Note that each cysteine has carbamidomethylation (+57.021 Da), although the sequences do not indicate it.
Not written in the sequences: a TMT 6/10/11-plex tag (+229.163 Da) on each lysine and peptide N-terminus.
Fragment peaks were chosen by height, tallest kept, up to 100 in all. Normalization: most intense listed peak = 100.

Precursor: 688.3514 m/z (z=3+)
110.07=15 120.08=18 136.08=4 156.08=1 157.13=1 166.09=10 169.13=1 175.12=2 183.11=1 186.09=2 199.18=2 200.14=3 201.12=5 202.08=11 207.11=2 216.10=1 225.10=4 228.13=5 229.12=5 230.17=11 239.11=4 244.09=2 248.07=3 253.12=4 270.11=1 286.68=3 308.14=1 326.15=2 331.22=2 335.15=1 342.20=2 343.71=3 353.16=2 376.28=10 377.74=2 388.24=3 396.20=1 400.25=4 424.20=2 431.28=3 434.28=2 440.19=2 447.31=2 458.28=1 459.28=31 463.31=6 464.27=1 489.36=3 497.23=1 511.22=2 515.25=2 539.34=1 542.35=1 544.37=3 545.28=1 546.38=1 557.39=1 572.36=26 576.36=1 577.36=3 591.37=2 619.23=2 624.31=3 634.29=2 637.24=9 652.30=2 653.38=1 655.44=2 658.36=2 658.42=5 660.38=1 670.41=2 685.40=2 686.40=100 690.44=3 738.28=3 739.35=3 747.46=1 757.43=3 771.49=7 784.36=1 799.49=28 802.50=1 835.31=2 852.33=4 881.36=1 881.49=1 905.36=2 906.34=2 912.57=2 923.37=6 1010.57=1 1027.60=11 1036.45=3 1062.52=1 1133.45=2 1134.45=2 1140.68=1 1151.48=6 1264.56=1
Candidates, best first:
* TGAINIIDLANTHSCSF (99%)
Mods: only the fixed ones | Molecular formula: C86[13C]4H144N23[15N]O29S | Precursor error: -1.6 ppm | Share of listed intensity explained: 74% | From protein: Acyl transferase (EU348_05650, A0A411DK05) | Protein positions: 281-297 | Termini: one end was not made by the enzyme | Stretches of unproven order: N11-T12, H13-C15
Peak labels: immonium H = 110.07, immonium F = 120.08, y1 = 166.09, int AN = 186.09, int IN-28 = 200.14, int ID-28 = 201.12, int NT = 216.10, int HS = 225.10, int IN = 228.13, int ID = 229.12, cleaved tag = 230.17, int TH = 239.11, int SC = 248.07, y2 = 253.12, int THS-18 = 308.14, int THS = 326.15, b1 = 331.22, int NTH-18 = 335.15, int IID = 342.20, int NTH = 353.16, b2 = 388.24, int ANTH = 424.20, a3 = 431.28, int NTHS = 440.19, b3 = 459.28, a4 = 544.37, b4 = 572.36, y5-18 = 619.23, y5 = 637.24, b5 = 686.40, a6 = 771.49, b6 = 799.49, y7-17 = 835.31, y7 = 852.33, y8-18 = 905.36, y8-17 = 906.34, b7 = 912.57, y8 = 923.37, b8-17 = 1010.57, b8 = 1027.60, y9 = 1036.45, y10-17 = 1134.45, b9 = 1140.68, y10 = 1151.48, y11 = 1264.56

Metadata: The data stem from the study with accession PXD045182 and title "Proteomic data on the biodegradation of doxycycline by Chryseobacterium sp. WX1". In terms of species, the sample is from Chryseobacterium sp. P567. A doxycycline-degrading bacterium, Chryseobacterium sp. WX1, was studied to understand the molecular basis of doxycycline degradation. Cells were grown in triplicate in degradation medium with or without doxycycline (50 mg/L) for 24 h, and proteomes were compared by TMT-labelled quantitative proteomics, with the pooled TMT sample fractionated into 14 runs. Cleavage enzyme: trypsin. For these measurements the instrument was Orbitrap Exploris 480 and fragmentation was done by HCD.